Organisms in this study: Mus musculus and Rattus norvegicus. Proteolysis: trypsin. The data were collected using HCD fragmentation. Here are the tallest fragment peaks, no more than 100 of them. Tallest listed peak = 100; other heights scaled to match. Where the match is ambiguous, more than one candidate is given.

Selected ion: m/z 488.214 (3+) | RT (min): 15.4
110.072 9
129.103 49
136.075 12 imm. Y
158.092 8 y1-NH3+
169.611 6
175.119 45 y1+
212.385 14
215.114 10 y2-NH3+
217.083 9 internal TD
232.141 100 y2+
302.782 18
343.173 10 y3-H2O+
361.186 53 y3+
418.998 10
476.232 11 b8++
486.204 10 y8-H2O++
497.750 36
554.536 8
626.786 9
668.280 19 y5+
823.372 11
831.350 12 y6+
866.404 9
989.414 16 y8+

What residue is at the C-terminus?
Arginine, written R.

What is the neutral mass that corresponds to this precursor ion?
The m/z less the proton mass (1.00728), all multiplied by 3, is 1461.620 Da.

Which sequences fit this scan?
KTDEGTYRC(+47.98)EGR
Confidence in the match: 0.85

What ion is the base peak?
That's y2+ at m/z 232.141, in other words the last 2 residues (GR), charge 1+.